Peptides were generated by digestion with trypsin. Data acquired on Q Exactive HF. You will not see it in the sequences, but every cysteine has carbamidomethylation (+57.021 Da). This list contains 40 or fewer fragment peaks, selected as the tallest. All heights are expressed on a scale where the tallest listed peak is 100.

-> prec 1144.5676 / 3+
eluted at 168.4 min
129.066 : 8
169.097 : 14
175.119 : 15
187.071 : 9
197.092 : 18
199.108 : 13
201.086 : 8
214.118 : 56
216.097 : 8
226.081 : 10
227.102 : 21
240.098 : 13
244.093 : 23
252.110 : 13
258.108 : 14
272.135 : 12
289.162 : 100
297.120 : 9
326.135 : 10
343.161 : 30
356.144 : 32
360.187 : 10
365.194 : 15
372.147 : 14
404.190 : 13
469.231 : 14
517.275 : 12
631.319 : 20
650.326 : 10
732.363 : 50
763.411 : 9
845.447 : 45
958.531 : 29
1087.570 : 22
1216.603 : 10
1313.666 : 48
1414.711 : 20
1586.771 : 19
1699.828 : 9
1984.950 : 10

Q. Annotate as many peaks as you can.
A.
ion	m/z
y1 +R	175.12
y2 +N	289.16
y3 +D	404.19
y4 +L	517.28
y5 +N	631.32
y6 +T	732.36
y7 +L	845.45
y8 +I	958.53
y9 +E	1087.57
y10 +E	1216.60
y11 +P	1313.67
y12 +T	1414.71
y14 +GD	1586.77
y15 +L	1699.83
y18 +GID	1984.95
b2 +VN	214.12
b3 +E	343.16
y2-NH3	272.14
b2-NH3	197.09
b3-NH3	326.14
int GE	187.07
int TP	199.11
int EA	201.09
int TN	216.10
int NE-H2O	226.08
int PE	227.10
int EQ-H2O	240.10
int NE	244.09
int NH	252.11
int EQ	258.11
int PEE	356.14
int INH	365.19
int PEEI	469.23

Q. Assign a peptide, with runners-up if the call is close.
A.
1. VNEQGEAELINHLGIDLGDTPEEILTNLDNR (prob. 99%)

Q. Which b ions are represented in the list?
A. b2 and b3.